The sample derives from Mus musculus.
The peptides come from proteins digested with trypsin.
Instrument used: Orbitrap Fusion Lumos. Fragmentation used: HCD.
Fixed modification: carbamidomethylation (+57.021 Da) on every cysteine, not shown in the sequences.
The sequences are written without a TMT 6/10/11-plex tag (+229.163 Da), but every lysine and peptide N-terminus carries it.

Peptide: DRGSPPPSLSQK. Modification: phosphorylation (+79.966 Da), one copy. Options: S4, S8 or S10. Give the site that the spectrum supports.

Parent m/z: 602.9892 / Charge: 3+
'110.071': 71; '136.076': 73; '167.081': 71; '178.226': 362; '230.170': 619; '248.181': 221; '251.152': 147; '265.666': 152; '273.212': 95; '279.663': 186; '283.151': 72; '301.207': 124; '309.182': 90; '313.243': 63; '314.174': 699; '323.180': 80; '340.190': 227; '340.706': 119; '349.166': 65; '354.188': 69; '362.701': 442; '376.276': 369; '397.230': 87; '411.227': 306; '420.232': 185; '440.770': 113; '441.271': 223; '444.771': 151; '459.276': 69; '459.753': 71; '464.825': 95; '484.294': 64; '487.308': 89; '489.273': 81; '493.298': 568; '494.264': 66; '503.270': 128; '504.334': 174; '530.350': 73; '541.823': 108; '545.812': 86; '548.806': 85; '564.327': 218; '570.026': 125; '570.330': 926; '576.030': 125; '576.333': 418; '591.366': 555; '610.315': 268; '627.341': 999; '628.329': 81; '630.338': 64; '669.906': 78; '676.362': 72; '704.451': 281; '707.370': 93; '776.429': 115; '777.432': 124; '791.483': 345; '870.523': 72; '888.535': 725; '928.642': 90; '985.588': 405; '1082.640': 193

y7^2 at 493.298, y6 at 888.535 and y7 at 985.588 will fit S4 but will not fit S8. Judged by y7^2 at 493.298, y3 at 591.366 and y6 at 888.535, the fit is to S4 and not to S10. The modification lies on S4, hence DRGS(+79.97)PPPSLSQK.

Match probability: 99%
Assigned peaks: 376.28 [y1 +K], 504.33 [y2 +Q], 591.37 [y3 +S], 704.45 [y4 +L], 791.48 [y5 +S], 888.54 [y6 +P], 444.77 [y6^2], 985.59 [y7 +P], 493.30 [y7^2], 1082.64 [y8 +P], 541.82 [y8^2], 251.15 [b2^2 +DR], 279.66 [b3^2 +G], 487.31 [y2-NH3], 870.52 [y6-H2O], 484.29 [y7-H2O^2], 576.33 [y9-H3PO4^2], 627.34 [b4-H3PO4], 314.17 [b4-H3PO4^2], 362.70 [b5-H3PO4^2], 411.23 [b6-H3PO4^2], 459.75 [b7-H3PO4^2], 503.27 [b8-H3PO4^2], 570.33 [prec-H3PO4^3], 610.32 [int. PPSLSQ], 230.17 [whole tag]